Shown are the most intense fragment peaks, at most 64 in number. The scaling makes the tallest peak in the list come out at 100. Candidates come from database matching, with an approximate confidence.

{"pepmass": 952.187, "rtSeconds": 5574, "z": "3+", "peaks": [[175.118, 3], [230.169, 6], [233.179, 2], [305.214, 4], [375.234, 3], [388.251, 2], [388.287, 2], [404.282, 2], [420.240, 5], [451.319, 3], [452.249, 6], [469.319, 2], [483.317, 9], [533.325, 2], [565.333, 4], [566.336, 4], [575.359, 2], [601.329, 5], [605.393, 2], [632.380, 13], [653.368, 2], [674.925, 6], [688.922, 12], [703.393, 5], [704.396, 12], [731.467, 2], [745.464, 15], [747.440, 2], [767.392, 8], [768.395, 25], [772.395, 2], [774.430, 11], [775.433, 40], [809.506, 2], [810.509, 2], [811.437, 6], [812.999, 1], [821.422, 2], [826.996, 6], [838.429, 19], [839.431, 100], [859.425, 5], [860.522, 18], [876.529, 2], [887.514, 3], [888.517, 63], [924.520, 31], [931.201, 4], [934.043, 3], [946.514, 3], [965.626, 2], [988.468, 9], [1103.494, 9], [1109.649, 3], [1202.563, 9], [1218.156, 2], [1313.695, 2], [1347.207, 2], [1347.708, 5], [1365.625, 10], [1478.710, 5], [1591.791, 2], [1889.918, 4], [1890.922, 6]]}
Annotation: [(175.12, "y1 +R"), (375.23, "y3 +SI"), (601.33, "y5 +PE"), (772.40, "y7 +GN"), (859.43, "y8 +S"), (988.47, "y9 +E"), (1103.49, "y10 +D"), (1202.56, "y11 +V"), (1365.63, "y12 +Y"), (1478.71, "y13 +L"), (1591.79, "y14 +I"), (1889.92, "y17 +PSN"), (1218.16, "y19++ +LK(tmtpro)"), (420.24, "b1 +(tmtpro)-D"), (533.33, "b2 +L"), (965.63, "b3 +K(tmtpro)"), (483.32, "b3++"), (575.36, "b5++ +PS"), (632.38, "b6++ +N"), (688.92, "b7++ +I"), (745.46, "b8++ +L"), (827.00, "b9++ +Y"), (876.53, "b10++ +V"), (934.04, "b11++ +D"), (946.51, "prec-NH3+++"), (305.21, "cleaved tag"), (1890.92, "y17 isotope")]
Best hit: (tmtpro)-DLK(tmtpro)PSNILYVDESGNPESIR
Match confidence: confident
Chemical formula: C113[13C]14H206N28[15N]4O41
Theoretical neutral mass: 2853.5369 Da
Matched intensity: 27%
Source protein: Ribosomal protein S6 kinase alpha-3 (RPS6KA3, P51812)
Protein's organism: Homo sapiens

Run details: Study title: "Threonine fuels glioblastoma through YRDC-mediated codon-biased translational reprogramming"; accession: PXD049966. The specimen is from Homo sapiens. Cell pellets lysed in NP-40 buffer with protease and phosphatase inhibitors; 50 µg protein trypsin-digested, TMTpro labelled, fractionated, and analysed on an Orbitrap Fusion Lumos with MS2 acquisition. Recorded for this sample: strain: GSC456; material: glioblastoma stem cells; health: glioblastoma; fraction: 04. The digesting enzyme was trypsin. Instrument: Orbitrap Fusion Lumos (fragmentation by HCD).